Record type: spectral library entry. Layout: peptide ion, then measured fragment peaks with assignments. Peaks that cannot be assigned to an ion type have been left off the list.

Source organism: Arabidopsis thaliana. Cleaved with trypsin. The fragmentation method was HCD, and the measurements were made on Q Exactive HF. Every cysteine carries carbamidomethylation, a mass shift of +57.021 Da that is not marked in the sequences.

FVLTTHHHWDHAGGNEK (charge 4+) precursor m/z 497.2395
120.081|1000 [imm(F)]
219.149|638 [a2]
580.605|162 [y15³⁺]
110.072|141 [imm(H)]
247.146|134 [b2]
504.241|122 [y5]
575.279|117 [y6]
129.102|99 [y1-H2O]
542.909|77 [y14³⁺]
575.751|74 [y10²⁺]
356.671|74 [y7²⁺]
147.113|69 [y1]
130.086|67 [y1-NH3]
275.124|67 [internal-HH]
185.164|59 [internal-VL-CO]
644.285|56 [y11²⁺]
827.364|56 [y8]
712.336|36 [y7]
813.863|34 [y14²⁺]
187.143|34 [internal-LT-CO]
159.091|30 [imm(W)]
1013.443|30 [y9]
763.338|28 [y13²⁺]
215.139|23 [internal-LT]
509.224|20 [y13³⁺]
197.130|18 [internal-LT-H2O]
213.160|18 [internal-VL]
439.170|17 [internal-HWD]
Certainty: confident, 99%

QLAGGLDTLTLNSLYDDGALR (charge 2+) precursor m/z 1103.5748
1337.675|1000 [y12]
1123.540|739 [y10]
1094.564|590 [precursor-H2O²⁺]
416.262|583 [y4]
410.204|577 [b5-NH3]
1236.627|534 [y11]
214.154|449 [a2]
242.150|400 [b2]
1551.791|376 [y14]
1666.840|356 [y15]
1450.763|354 [y13]
1009.489|323 [y9]
739.362|301 [b8-NH3]
809.377|290 [y7]
646.314|279 [y6]
313.187|244 [b3]
531.288|226 [y5]
922.464|205 [y8]
175.118|189 [y1]
523.288|182 [b6-NH3]
1964.990|173 [y19]
427.227|169 [b5]
296.161|115 [b3-NH3]
638.312|105 [b7-NH3]
353.181|105 [b4-NH3]
Certainty: confident, 99%

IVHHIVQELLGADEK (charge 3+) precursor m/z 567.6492
519.241|1000 [y5]
632.325|757 [y6]
478.770|585 [b8²⁺]
487.278|458 [b4]
600.363|411 [b5]
276.156|369 [y2]
956.534|313 [b8]
699.431|310 [b6]
414.248|298 [b7²⁺]
745.403|282 [y7]
185.165|268 [a2]
258.145|264 [y2-H2O]
129.103|240 [y1-H2O]
147.113|234 [y1]
874.448|188 [y8]
350.218|184 [b3]
110.072|150 [imm(H)]
130.086|130 [y1-NH3]
391.183|129 [y3]
275.124|127 [internal-HH]
462.219|124 [y4]
102.056|123 [imm(E)]
459.284|114 [a4]
535.311|112 [b9²⁺]
357.177|112 [internal-VQE]
258.107|111 [internal-QE]
101.071|109 [imm(Q)]
470.255|107 [b8-NH3²⁺]
Certainty: confident, 99%

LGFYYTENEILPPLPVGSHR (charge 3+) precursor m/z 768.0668
480.275|1000 [y9²⁺]
959.542|650 [y9]
652.352|360 [y6]
862.489|220 [y8]
120.081|176 [imm(F)]
1117.482|165 [b9]
326.679|120 [y6²⁺]
308.197|110 [internal-LPP]
1230.577|83 [b10]
456.230|78 [y4]
1100.458|71 [b9-NH3]
136.076|63 [imm(Y)]
318.181|56 [b3]
765.432|48 [y7]
183.149|45 [internal-LP-CO]
431.749|40 [y8²⁺]
195.113|40 [internal-PP]
175.119|38 [y1]
244.092|38 [internal-EN]
211.144|34 [internal-LP]
555.298|34 [y5]
474.184|31 [internal-TENE]
357.177|27 [internal-NEI]
Certainty: confident, 99%